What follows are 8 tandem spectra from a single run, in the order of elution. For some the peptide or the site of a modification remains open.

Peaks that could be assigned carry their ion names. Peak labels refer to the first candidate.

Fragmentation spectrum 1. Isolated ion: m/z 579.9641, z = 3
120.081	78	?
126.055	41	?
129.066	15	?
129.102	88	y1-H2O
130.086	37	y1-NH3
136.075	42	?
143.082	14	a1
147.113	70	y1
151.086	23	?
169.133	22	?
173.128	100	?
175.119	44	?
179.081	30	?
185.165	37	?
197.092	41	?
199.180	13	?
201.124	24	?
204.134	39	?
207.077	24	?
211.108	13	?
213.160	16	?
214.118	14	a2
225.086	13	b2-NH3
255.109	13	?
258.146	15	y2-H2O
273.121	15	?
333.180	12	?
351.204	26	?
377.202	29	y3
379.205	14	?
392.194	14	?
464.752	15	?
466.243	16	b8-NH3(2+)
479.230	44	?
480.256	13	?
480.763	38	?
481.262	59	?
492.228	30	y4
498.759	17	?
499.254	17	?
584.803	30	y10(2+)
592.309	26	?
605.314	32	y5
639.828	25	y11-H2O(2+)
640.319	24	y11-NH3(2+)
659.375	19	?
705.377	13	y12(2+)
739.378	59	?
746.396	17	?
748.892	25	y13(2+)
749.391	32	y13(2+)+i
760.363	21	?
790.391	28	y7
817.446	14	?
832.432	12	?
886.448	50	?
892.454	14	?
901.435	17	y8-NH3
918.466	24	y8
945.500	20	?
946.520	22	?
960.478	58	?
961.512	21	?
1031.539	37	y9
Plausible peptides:
#1 [Acetyl]-QASIQHIQNAIDTEK (confidence 80%)

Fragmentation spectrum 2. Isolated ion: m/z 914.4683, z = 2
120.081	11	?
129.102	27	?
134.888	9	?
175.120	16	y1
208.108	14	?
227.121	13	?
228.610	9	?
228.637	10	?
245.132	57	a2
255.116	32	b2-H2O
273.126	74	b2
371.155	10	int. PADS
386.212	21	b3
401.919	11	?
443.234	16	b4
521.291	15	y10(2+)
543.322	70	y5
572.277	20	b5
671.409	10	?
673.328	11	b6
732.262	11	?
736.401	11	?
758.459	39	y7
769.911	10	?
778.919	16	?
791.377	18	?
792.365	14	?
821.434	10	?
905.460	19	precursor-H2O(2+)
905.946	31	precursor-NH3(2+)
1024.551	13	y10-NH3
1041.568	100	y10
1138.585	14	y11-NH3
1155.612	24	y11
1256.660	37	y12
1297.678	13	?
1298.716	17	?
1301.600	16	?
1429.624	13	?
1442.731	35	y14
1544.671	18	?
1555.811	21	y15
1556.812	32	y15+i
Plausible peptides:
#1 [Acetyl]-VMLGETNPADSKPGTIR (confidence 85%)
Mods: acetylation on the N-terminus
Backbone bonds with an ion: 9 of 16
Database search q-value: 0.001

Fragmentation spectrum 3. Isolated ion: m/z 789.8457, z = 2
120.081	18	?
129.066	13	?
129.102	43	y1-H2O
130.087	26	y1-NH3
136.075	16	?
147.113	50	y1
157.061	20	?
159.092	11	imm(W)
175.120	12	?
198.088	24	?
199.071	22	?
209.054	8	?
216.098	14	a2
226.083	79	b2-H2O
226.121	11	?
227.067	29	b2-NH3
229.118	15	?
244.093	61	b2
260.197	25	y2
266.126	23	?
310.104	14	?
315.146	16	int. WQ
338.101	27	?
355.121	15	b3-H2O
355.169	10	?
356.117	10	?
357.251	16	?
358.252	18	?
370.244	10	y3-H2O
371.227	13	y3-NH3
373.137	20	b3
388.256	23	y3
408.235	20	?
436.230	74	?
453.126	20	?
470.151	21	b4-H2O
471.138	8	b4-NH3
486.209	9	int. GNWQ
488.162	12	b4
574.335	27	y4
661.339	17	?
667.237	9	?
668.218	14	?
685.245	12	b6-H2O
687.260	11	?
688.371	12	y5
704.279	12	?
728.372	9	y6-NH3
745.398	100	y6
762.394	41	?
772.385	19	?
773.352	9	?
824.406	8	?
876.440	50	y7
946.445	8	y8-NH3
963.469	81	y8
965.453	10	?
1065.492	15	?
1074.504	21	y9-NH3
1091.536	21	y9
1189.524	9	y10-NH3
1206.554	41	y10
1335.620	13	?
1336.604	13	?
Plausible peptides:
#1 [Acetyl]-SNEDQSMGNWQIK (confidence 65%)

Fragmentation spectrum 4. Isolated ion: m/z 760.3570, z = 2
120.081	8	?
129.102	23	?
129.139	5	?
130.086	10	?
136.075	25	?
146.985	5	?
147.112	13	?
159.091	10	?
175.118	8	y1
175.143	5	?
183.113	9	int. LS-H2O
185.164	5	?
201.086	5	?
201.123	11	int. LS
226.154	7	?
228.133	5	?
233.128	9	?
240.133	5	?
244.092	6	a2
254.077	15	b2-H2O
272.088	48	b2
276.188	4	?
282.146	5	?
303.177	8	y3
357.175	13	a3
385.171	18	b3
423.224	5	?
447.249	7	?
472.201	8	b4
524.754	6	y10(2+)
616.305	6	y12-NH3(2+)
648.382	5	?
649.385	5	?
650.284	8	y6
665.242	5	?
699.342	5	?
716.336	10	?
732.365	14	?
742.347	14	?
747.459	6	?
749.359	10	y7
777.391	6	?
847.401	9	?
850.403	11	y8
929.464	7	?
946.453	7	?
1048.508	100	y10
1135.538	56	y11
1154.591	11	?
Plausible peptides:
#1 [Acetyl]-NDLSPTTVMSEGAR (confidence 75%)

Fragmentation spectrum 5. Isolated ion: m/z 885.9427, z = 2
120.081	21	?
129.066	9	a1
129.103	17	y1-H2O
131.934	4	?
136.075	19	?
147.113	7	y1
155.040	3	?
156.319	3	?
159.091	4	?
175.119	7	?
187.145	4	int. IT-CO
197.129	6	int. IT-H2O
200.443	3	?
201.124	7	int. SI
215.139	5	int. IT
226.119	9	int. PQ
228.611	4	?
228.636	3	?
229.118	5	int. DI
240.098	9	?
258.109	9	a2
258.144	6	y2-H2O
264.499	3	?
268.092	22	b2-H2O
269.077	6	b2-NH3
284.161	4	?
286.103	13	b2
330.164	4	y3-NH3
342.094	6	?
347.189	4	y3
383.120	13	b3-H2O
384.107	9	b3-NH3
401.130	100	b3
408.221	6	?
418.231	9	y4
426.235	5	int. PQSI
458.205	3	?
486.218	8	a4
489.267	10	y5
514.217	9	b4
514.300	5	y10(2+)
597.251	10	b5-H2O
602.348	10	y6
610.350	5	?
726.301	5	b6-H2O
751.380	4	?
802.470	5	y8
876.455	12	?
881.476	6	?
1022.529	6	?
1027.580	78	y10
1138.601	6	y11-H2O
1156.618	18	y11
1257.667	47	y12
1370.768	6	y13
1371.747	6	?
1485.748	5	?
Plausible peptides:
#1 [Acetyl]-NEDITEPQSILAAAEK (confidence 65%)

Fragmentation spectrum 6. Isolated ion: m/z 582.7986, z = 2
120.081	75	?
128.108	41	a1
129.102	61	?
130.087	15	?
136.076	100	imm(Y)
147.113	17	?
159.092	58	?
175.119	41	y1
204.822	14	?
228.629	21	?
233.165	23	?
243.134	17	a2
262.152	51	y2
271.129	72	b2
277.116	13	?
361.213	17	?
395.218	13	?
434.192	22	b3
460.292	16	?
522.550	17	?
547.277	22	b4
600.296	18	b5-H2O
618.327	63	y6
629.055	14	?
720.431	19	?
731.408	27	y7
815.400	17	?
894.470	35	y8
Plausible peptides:
#1 [Acetyl]-IDYIAGLDSR (confidence 85%)
Mods: acetylation on the N-terminus
Backbone bonds with an ion: 5 of 9
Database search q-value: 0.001

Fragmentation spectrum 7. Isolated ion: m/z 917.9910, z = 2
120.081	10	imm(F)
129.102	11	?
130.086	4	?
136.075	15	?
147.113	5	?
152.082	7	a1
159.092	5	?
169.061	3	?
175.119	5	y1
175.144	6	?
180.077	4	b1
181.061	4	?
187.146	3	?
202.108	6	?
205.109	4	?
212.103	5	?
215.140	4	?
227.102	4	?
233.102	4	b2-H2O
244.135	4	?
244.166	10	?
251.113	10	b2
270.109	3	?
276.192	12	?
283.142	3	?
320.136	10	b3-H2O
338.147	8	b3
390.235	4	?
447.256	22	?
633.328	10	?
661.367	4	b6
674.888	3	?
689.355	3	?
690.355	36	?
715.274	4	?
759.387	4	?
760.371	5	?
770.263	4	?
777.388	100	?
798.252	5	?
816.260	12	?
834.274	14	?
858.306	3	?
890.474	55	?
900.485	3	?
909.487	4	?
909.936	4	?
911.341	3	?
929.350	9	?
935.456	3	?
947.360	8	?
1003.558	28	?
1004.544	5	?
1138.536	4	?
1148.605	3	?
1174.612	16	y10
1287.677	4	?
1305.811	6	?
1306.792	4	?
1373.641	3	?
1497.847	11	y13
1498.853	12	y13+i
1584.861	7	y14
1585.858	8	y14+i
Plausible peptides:
#1 [Acetyl]-HASPILPITEFSDIPR (confidence 40%)

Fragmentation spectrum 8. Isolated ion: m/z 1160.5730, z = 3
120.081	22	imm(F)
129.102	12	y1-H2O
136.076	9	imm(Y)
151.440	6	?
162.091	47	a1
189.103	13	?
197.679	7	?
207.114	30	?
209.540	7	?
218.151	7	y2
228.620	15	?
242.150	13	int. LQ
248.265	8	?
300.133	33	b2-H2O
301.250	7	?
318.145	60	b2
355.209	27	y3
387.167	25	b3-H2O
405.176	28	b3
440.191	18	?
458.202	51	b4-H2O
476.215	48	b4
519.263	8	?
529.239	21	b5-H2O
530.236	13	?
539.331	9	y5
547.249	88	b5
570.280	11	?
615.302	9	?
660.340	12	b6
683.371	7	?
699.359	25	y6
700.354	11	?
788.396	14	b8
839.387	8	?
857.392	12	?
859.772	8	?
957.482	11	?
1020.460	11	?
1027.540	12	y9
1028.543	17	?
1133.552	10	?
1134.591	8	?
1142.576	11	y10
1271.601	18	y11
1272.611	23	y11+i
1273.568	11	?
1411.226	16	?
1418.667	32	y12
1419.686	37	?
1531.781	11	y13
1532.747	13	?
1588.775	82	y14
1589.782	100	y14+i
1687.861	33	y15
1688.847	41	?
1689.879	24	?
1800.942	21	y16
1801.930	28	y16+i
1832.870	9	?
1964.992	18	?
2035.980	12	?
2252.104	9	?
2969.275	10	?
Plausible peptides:
#1 [Acetyl]-FQSAAIGALQEASEAYLVGLFEDTNLC[Carbamidomethyl]AIHAK (confidence 90%)
Mods: acetylation on the N-terminus and carbamidomethylation on C27
Backbone bonds with an ion: 18 of 31
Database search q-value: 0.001

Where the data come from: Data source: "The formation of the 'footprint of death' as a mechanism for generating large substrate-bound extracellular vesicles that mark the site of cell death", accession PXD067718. Taxonomy: Homo sapiens. Experimental condition: strain: A431; treatment: BH3-mimetic cocktail (ABT-737 plus S63845); dose: 2.5 µM ABT-737, 0.5 µM S63845. Peptides were generated by digestion with trypsin. Data were collected with HCD fragmentation on Orbitrap Eclipse.